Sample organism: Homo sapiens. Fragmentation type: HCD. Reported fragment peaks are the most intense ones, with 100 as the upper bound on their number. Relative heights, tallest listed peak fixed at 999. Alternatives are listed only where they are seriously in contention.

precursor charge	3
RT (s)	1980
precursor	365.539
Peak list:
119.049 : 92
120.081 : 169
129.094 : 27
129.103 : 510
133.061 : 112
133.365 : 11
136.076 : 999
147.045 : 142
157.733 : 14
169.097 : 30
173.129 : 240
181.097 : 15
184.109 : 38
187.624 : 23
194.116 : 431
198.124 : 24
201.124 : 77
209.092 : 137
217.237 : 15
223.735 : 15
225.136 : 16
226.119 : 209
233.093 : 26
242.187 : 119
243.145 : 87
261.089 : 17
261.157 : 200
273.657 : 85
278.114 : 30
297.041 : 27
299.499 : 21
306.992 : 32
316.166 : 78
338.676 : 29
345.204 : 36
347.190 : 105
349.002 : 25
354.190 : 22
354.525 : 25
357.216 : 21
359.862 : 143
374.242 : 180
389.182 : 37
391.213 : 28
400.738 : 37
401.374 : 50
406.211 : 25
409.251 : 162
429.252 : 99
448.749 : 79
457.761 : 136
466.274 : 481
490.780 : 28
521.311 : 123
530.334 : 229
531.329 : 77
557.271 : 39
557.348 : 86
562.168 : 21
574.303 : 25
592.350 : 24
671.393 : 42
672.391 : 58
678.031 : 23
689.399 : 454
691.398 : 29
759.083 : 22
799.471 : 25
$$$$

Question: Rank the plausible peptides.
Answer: {"YNKPAFLKN": "99%"}

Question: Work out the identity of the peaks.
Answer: 136.08 (imm. Y) | 466.27 (y_8++) | 689.40 (y_6) | 261.16 (y_2) | 374.24 (y_3) | 120.08 (imm. F) | 409.25 (y_7++) | 359.86 (precursor-NH3+++) | 457.76 (y_8-NH3++) | 521.31 (y_4) | 242.19 (internal-LK) | 133.06 (y_1) | 429.25 (internal-PAFL) | 243.15 (y_2-H2O) | 557.35 (internal-PAFLK) | 316.17 (internal-PAF) | 557.27 (b_5-NH3) | 389.18 (b_3-NH3) | 400.74 (y_7-NH3++) | 345.20 (y_6++) | 169.10 (internal-PA) | 278.11 (b_2) | 574.30 (b_5) | 406.21 (b_3) | 592.35 (y_5) | 187.62 (y_3++) | 357.22 (y_3-NH3) | 261.09 (b_2-NH3)